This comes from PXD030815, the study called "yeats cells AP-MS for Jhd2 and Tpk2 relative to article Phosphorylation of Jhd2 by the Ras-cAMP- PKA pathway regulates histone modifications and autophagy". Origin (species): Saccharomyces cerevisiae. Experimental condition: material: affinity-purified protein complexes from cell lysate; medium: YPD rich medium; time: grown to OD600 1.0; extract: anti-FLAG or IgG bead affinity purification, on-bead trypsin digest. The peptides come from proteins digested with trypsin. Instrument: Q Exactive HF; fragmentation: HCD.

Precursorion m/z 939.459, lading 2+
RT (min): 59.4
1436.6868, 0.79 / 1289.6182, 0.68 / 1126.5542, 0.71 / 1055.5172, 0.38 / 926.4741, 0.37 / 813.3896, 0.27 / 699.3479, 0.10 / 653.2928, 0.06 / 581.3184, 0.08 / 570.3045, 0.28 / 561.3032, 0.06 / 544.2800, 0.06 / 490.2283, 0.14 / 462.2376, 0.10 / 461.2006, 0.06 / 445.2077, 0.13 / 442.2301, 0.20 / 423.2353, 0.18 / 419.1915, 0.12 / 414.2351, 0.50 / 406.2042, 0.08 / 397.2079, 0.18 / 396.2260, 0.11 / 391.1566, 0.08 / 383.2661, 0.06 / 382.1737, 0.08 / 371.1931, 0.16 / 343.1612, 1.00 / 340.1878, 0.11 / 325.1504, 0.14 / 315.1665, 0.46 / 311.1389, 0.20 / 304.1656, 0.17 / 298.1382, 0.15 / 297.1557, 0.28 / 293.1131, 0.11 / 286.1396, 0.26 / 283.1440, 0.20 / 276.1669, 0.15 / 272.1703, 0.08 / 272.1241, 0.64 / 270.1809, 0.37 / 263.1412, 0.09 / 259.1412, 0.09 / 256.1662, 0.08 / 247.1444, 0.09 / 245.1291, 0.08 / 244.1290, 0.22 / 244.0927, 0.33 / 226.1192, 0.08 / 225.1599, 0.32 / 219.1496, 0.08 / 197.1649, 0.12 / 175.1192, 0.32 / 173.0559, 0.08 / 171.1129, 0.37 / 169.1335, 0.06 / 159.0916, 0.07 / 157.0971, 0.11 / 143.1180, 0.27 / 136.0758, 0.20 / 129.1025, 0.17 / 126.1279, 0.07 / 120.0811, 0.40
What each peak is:
- y1, 175.1192
- y2, 276.1669
- y3, 423.2353
- y4, 570.3045
- y5, 699.3479
- y6, 813.3896
- y7, 926.4741
- y8, 1055.5172
- y9, 1126.5542
- y10, 1289.6182
- y11, 1436.6868
- b2, 171.1129
- b3, 286.1396
- b4, 343.1612
- b5, 442.2301
- y2-NH3, 259.1412
- b4-H2O, 325.1504
- a2, 143.1180
- a4, 315.1665
- a5, 414.2351
- int GV-CO, 129.1025
- int GV, 157.0971
- int DG, 173.0559
- int VF-CO, 219.1496
- int NE, 244.0927
- int VF, 247.1444
- int DGV, 272.1241
- int FY-CO, 283.1440
- int GVF, 304.1656
- int FY, 311.1389
- int FYA, 382.1737
- int DGVF, 419.1915
- Imm-F, 120.0811
- Imm-Y, 136.0758
Candidates:
* VADGVFYAELNEFFTR	very strong
Intensity explained: 74%
Bond coverage: 14 of 15
Protein's organism: Saccharomyces cerevisiae
Residues whose order the peaks leave open: V1-A2